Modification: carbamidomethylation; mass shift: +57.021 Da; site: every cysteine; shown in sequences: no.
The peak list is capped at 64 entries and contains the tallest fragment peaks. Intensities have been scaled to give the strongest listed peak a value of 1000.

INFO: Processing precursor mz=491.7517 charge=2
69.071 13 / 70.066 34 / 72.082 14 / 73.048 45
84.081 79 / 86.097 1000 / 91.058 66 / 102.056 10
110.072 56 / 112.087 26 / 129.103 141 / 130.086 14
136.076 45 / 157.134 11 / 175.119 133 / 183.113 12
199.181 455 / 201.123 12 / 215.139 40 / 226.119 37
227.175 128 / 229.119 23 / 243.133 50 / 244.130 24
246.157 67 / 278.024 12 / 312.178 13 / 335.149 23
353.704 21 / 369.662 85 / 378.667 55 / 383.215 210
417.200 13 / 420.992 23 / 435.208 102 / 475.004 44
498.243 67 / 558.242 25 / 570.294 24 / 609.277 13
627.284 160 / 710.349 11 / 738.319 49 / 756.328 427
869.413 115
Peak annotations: L/I immonium = 86.097, a2 = 199.181, y6 = 756.328, y3 = 383.215, y5 = 627.284, y1 = 175.119, b2 = 227.175, y7 = 869.413, y7++ = 435.208, y6-H2O++ = 369.662, y2 = 246.157, y4 = 498.243, H immonium = 110.072, y6++ = 378.667, internal-LE = 243.133, y6-H2O = 738.319, internal-LE-CO = 215.139, R-NH3 immonium = 112.087, y5-H2O = 609.277, E immonium = 102.056
Possible peptides:
* ILEEDHAR [confident, 99%]
Molecular formula: C41H67N13O15; Theoretical neutral mass: 981.4880 Da; Share of listed intensity explained: 81%; Cleavages seen: 7 of 7; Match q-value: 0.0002; Neutral mass: 981.489 Da; Stretches of unproven order: none

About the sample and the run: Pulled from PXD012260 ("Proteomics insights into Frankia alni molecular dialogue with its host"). Sample: Frankia alni ACN14a. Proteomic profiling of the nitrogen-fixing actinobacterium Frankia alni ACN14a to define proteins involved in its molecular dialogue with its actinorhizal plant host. The digesting enzyme was trypsin. What were the spectra measured on? Q Exactive.